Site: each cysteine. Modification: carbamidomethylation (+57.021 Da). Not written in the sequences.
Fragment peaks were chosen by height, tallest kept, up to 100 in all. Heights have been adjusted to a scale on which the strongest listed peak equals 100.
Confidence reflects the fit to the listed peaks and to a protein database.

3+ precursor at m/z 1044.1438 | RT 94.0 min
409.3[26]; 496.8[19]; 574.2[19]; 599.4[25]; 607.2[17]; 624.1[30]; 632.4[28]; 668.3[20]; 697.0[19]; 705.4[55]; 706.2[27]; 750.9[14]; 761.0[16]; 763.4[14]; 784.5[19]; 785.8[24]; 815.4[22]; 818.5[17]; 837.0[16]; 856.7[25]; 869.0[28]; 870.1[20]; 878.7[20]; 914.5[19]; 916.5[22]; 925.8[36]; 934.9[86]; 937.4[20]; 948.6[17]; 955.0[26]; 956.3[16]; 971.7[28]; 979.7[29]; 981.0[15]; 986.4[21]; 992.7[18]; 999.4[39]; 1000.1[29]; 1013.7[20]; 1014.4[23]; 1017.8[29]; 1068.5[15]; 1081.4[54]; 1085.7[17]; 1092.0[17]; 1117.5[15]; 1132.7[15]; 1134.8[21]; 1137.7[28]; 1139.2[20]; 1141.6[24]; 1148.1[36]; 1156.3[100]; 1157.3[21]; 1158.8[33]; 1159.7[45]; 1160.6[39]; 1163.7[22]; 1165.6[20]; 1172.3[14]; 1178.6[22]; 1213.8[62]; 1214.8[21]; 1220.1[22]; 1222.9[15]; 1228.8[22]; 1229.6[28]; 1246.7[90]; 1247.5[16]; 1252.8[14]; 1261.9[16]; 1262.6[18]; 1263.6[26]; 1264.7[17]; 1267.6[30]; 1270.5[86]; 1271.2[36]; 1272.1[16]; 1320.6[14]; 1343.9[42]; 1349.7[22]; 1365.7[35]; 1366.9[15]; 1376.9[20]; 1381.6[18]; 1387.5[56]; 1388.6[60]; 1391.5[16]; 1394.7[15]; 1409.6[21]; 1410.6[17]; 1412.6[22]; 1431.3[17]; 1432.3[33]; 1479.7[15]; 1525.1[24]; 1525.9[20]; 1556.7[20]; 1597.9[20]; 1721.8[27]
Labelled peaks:
y5: 668.3
y6: 815.4
y7: 916.5
y9: 1159.7
y10: 1246.7
y11: 1409.6
y14 2+: 878.7
y15 2+: 934.9
y16 2+: 999.4
y18 2+: 1092.0
y19 2+: 1156.3
y20 2+: 1213.8
y21 2+: 1270.5
y22 2+: 1343.9
y23 2+: 1387.5
b6: 705.4
b8: 948.6
b11: 1262.6
b15: 1721.8
b20 2+: 1158.8
y9-H2O: 1141.6
y10-NH3: 1229.6
b5-H2O: 574.2
y15 3+ or y10 2+: 624.1
b6 iso1: 706.2
y9 iso1: 1160.6
y11 iso1: 1410.6
Possible identities:
* (fo)-ELSSFIDKGQELCADYSENTFTEYKK (confidence 85%)
Calculated monoisotopic mass: 3129.4125 Da
Intensity explained: 40%
Bond coverage: 15 of 25
Order not fixed by the main ion series: E1-S3, G9-Q10, C13-D15, E18-N19, T22-K26

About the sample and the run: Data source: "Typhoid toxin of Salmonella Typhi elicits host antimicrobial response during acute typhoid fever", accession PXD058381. The origin of the sample is Homo sapiens. Sample conditions: material: blood plasma, immunodepleted of 14 abundant proteins. The digesting enzyme was trypsin. Acquired on LTQ Orbitrap Elite with CID. MS2 resolution: low (0.5 m/z tolerance).